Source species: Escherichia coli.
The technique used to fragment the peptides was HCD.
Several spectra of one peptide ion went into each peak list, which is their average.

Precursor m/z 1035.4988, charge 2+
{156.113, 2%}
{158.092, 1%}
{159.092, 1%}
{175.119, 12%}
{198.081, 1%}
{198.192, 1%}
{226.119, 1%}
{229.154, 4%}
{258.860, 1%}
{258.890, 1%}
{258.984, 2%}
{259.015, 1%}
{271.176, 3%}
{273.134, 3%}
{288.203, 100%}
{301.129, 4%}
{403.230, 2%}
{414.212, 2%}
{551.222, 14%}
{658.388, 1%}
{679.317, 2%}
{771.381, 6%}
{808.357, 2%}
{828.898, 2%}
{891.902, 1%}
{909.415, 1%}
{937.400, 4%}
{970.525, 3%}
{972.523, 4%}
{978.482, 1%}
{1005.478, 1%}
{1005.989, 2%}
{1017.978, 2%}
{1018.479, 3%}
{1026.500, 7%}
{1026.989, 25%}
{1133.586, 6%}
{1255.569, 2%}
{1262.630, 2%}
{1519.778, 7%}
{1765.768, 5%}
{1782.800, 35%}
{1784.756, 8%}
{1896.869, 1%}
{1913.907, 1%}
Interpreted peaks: y1 at 175.12 | y2 at 288.20 | y3 at 403.23 | y6 at 658.39 | y9 at 970.53 | y10 at 1133.59 | y11 at 1262.63 | y13 at 1519.78 | y14++ at 828.90 | y16++ at 978.48 | b2 at 301.13 | b3 at 414.21 | b4 at 551.22 | b5 at 679.32 | b6 at 808.36 | b7 at 937.40 | b15 at 1782.80 | b15++ at 891.90 | y1-NH3 at 158.09 | y2-NH3 at 271.18 | b15-NH3 at 1765.77 | a2 at 273.13 | a7 at 909.42 | parent-H2O++ at 1026.50 | parent-NH3++ at 1026.99 | PQ internal at 226.12 | immonium W at 159.09
Proposed peptide: NWIDKEEYPQSAAIDLR + a sodium ion in place of a proton (+21.982 Da) (site open), probability 0.99